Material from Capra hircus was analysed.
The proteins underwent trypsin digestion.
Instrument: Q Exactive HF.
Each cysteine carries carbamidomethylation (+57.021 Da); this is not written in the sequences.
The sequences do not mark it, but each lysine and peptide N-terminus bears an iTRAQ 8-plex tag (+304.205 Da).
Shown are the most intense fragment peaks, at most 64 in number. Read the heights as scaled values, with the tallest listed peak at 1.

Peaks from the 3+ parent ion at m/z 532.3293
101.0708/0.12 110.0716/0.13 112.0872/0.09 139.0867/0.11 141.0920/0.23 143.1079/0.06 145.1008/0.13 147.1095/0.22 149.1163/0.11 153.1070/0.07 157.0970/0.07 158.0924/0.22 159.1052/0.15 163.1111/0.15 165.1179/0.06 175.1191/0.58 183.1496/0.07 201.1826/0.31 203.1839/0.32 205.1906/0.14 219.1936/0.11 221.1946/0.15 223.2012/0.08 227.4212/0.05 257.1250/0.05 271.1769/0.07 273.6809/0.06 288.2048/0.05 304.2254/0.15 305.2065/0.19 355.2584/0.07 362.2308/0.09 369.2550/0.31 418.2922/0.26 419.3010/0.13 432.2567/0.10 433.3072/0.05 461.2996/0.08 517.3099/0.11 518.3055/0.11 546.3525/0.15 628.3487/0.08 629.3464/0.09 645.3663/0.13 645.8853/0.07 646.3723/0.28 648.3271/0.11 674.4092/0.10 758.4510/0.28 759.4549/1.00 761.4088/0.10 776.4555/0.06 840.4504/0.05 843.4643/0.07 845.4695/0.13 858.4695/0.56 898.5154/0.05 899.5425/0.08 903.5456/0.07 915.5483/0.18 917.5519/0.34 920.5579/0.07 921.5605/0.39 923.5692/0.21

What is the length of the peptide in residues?
A total of 9 residues.

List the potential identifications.
KPLSESLGR
P(correct): 95%

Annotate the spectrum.
175.12 [y1]; 432.26 [y4]; 648.33 [y6]; 761.41 [y7]; 858.47 [y8]; 369.26 [b1++]; 158.09 [y1-NH3]; 840.45 [y8-H2O]; 112.09 [Imm-R-NH3]